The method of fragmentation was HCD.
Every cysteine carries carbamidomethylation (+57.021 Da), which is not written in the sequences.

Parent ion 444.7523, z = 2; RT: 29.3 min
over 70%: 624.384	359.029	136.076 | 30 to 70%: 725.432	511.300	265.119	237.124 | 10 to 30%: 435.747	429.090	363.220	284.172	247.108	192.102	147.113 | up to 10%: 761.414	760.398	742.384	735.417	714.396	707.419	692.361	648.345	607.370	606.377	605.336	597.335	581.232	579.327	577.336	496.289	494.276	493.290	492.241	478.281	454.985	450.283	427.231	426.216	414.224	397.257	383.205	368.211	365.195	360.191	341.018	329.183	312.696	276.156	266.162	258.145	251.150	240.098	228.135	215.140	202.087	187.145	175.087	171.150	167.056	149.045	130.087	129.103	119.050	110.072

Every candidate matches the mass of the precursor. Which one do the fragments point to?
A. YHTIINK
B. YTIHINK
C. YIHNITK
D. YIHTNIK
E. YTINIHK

YTINIHK (E).

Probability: 99%
Peak assignments: 110.072 is immonium H; 129.103 is y1-H2O+; 130.087 is y1-NH3+; 136.076 is immonium Y; 147.113 is y1+; 187.145 is internal TI-CO; 215.140 is internal TI; 228.135 is internal IN; 237.124 is a2+; 247.108 is b2-H2O+; 251.150 is internal IH; 265.119 is b2+; 266.162 is y2-H2O+; 284.172 is y2+; 312.696 is y5++; 329.183 is internal TIN; 360.191 is b3-H2O+; 363.220 is y6++; 365.195 is internal NIH; 397.257 is y3+; 435.747 is precursor-H2O++; 478.281 is internal INIH; 493.290 is y4-H2O+; 494.276 is y4-NH3+; 511.300 is y4+; 577.336 is a5+; 605.336 is b5+; 624.384 is y5+; 707.419 is y6-H2O+; 714.396 is a6+; 725.432 is y6+; 742.384 is b6+